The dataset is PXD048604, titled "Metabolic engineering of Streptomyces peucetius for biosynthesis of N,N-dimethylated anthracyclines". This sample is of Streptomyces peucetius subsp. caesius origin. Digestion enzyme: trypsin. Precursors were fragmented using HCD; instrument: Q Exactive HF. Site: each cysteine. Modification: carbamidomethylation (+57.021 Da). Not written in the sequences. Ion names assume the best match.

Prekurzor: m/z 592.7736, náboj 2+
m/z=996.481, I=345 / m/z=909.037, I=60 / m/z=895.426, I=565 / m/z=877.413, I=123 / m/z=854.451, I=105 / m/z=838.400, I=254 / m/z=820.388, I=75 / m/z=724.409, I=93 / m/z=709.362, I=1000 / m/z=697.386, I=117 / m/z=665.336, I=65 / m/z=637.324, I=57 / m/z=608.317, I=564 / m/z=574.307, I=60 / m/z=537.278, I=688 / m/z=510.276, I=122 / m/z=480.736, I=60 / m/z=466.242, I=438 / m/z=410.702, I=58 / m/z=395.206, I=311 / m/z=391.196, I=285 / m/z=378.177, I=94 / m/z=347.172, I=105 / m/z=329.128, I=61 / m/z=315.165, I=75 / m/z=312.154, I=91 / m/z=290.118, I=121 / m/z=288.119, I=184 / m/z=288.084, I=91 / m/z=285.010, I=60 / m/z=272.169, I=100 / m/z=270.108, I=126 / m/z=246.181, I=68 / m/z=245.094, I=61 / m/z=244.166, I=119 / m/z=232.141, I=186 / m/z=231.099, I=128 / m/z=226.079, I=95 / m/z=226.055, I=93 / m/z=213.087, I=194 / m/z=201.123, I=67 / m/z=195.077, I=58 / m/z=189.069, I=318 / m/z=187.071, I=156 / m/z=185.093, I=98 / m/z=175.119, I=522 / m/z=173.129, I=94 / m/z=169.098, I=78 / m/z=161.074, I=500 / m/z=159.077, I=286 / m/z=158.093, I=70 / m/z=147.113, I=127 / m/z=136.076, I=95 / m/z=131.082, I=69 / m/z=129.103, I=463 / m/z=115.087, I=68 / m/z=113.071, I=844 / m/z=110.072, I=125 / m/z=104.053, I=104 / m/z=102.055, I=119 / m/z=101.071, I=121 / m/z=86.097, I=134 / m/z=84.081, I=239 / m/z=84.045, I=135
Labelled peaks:
- y1 +R, 175.119
- y2 +G, 232.141
- y3 +Y, 395.206
- y4 +A, 466.242
- y5 +A, 537.278
- y6 +A, 608.317
- y7 +T, 709.362
- y8 +E, 838.400
- y9 +G, 895.426
- y10 +T, 996.481
- b2 +GM, 189.069
- b3 +T, 290.118
- y1-NH3, 158.093
- y3-NH3, 378.177
- y8-H2O, 820.388
- y8-H2O²⁺, 410.702
- y9-H2O, 877.413
- b4-H2O, 329.128
- a2, 161.074
- TG-CO internal, 131.082
- TG internal, 159.077
- GE internal, 187.071
- ET-H2O internal, 213.087
- ET internal, 231.099
- TGE-H2O internal, 270.108
- TGE internal, 288.119
- TAAA internal, 315.165
- E-H2O immonium, 84.045
- E immonium, 102.055
- M immonium, 104.053
- Y immonium, 136.076
Potential peptides:
1. GMTGETAAAYGR	confident
Calculated mass: 1183.5292 Da; Explained intensity: 64%; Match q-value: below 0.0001; Protein: NarK/NasA family nitrate transporter (OGH68_13485, A0ABY6I9F9); Position in protein: 357-368; Neutral mass: 1183.533 Da